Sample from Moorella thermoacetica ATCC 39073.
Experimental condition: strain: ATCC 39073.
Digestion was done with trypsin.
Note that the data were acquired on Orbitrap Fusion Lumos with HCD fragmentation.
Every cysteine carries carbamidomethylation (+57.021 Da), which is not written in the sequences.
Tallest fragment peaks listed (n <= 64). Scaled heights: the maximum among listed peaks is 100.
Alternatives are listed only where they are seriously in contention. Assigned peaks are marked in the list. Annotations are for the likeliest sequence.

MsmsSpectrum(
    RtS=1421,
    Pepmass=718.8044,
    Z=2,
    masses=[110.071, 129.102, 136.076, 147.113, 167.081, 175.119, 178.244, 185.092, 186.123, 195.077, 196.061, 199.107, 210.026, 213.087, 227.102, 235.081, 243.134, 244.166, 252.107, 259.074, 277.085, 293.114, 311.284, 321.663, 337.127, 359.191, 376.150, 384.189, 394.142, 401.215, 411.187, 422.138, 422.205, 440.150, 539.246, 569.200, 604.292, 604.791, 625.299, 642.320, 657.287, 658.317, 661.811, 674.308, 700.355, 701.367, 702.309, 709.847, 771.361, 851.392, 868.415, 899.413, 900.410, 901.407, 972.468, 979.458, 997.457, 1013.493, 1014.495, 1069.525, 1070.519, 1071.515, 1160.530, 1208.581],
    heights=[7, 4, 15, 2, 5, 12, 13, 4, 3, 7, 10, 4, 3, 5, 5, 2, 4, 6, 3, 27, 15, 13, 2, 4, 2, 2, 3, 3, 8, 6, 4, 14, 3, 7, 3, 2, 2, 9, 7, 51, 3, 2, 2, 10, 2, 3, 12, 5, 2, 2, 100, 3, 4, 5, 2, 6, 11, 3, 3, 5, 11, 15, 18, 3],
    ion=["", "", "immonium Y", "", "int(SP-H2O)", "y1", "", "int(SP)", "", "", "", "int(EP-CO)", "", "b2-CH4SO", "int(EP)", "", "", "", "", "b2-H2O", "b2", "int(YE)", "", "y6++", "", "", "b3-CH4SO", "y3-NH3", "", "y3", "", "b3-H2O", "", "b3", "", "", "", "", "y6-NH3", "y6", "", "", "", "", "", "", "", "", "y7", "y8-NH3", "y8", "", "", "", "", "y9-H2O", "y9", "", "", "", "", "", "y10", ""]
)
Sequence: EM[Oxidation]YEPEPGSPER
Posterior probability: 99%
Calculated monoisotopic mass: 1435.5926 Da | Share of listed intensity explained: 63% | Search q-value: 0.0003 | Order not shown by the fragments: E1-M2, P7-S9, P10-E11